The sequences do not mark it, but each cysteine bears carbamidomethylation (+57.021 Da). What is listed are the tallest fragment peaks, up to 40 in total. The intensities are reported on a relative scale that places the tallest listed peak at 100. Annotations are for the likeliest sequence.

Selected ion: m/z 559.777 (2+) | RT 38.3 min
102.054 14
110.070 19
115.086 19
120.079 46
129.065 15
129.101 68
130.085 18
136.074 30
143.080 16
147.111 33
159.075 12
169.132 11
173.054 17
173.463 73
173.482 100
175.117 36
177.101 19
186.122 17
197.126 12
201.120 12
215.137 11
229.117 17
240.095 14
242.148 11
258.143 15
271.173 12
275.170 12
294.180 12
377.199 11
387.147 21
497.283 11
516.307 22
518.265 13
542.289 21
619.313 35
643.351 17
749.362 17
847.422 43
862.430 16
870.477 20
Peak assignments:
ion	m/z
y1	175.117
y4	518.265
y5	619.313
y7	847.422
b2	173.054
b4	387.147
First choice: DGVDITQTNR
Confidence in the match: very high
PTMs: none
Calculated monoisotopic mass: 1117.5364 Da
Cleavages seen: 6 of 9
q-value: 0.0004
Residues whose order the peaks leave open: D1-G2, Q7-N9

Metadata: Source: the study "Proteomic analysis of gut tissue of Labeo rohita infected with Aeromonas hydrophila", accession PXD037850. Sample species: Labeo rohita. Sample details: material: intestine tissue; treatment: vehicle (PBS injection); time: 48 hours post infection. Protease used: trypsin. Acquisition details: instrument Orbitrap Fusion, fragmentation HCD.